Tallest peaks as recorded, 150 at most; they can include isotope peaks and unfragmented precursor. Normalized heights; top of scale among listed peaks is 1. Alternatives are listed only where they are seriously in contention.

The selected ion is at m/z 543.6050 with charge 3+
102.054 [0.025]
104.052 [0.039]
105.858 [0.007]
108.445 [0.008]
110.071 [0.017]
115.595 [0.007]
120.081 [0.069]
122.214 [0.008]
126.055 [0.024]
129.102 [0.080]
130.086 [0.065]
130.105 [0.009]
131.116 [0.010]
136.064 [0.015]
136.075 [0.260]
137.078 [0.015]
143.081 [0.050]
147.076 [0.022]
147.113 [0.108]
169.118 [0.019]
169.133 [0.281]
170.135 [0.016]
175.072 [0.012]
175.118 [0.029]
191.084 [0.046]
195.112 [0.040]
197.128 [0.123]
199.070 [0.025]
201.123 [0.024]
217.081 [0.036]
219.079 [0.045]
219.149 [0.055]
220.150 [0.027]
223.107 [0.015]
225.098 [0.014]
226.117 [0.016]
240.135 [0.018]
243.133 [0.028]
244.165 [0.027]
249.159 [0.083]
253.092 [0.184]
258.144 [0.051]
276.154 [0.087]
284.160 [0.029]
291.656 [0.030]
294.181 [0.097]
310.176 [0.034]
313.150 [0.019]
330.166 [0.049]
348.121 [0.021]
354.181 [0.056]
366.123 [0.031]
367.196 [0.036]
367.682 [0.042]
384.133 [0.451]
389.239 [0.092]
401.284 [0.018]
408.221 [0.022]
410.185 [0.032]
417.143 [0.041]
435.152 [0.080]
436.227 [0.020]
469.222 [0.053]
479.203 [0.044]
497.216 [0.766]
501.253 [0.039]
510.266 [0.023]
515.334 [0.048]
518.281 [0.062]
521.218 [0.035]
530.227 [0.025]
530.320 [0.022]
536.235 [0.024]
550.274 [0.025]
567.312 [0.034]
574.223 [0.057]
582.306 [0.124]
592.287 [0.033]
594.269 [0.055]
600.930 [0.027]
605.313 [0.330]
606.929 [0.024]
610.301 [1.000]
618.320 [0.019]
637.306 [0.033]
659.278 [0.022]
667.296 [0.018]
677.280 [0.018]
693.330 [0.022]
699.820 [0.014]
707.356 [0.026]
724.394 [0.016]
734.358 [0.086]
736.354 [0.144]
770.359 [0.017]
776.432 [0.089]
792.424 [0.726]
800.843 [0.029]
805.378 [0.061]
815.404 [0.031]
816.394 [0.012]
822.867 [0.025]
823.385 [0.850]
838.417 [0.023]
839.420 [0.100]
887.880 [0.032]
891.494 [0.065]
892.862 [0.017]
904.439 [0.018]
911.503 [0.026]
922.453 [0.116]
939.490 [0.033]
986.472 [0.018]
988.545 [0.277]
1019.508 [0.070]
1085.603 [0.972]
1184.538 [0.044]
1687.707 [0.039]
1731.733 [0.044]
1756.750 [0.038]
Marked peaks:
147.113: y1
276.154: y2
389.239: y3
518.281: y4
605.313: y5
736.354: y6
823.385: y7
922.453: y8
1019.508: y9
253.092: b2
384.133: b3
497.216: b4
610.301: b5
707.356: b6
354.181: b6(2+)
129.102: y1-H2O
130.086: y1-NH3
258.144: y2-H2O
501.253: y4-NH3
805.378: y7-H2O
904.439: y8-H2O
366.123: b3-H2O
479.203: b4-H2O
592.287: b5-H2O
225.098: a2
469.222: a4
582.306: a5
169.133: int. PV-CO
191.084: int. SM-CO
197.128: int. PV
199.070: int. SE-H2O
217.081: int. SE
219.079: int. SM
243.133: int. EL
284.160: int. PVS
330.166: int. SEL
348.121: int. MSE
435.152: int. SMSE
102.054: immonium E
104.052: immonium M
110.071: immonium H
130.105: y1-H2O M+1
170.135: int. PV-CO M+1
Interpretation: DHMLIPVSMSELEK [confident]
Monoisotopic mass: 1627.7950 Da; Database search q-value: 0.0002; Observed mass: 1627.793 Da; Residues whose order the peaks leave open: D1-H2

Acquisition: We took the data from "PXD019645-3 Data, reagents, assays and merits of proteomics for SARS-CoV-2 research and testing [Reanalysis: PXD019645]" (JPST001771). Protease for the digest: trypsin. Data acquired on Orbitrap Fusion Lumos.